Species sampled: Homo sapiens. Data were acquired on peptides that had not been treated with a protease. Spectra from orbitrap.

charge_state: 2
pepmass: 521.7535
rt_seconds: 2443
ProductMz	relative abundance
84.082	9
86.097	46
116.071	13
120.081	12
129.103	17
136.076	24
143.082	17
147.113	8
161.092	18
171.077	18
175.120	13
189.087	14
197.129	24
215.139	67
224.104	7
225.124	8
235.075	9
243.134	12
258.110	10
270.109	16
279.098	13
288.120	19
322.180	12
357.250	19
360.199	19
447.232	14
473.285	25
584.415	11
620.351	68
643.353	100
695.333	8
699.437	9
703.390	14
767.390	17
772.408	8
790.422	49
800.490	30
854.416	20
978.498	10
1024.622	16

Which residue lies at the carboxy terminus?
R (arginine).

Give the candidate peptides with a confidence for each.
1. STSM(ox)FINAR, 99%

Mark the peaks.
86.097 [immonium L/I], 120.081 [immonium F], 161.092 [a2], 171.077 [b2-H2O], 175.120 [y1], 189.087 [b2], 258.110 [b3-H2O], 360.199 [y3], 473.285 [y4], 620.351 [y5], 703.390 [y6-CH4SO], 767.390 [y6], 790.422 [y7-CH4SO], 854.416 [y7]

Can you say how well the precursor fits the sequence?
The error is +1.1 ppm relative to the theoretical m/z of 521.7529.

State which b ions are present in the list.
b2.

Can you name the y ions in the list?
y1, y3, y4, y5, y6 and y7.

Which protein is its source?
DNA repair endonuclease XPF (ERCC4, Q92889), residues 332 to 340.